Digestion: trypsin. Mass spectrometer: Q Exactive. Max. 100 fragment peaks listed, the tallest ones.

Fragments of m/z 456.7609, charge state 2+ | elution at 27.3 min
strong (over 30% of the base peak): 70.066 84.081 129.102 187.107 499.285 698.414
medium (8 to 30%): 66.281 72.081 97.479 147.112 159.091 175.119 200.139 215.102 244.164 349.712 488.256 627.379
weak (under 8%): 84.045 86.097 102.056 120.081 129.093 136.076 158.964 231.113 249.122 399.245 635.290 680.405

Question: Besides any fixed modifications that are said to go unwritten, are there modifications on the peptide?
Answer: The answer is no.

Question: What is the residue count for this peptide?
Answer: 9 amino acid residues.

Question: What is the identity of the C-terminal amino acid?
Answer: Lysine, written K.

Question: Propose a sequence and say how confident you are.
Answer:
1. DVAKPTGPK [99%]

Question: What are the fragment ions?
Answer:
y1	147.112
y2	244.164
y5	499.285
y6	627.379
y7	698.414
y7^2	349.712
y8^2	399.245
b2	215.102
y1-H2O	129.102
y7-H2O	680.405
a2	187.107
int(AK)	200.139
Imm-P	70.066
Imm-V	72.081
Imm-K-NH3	84.081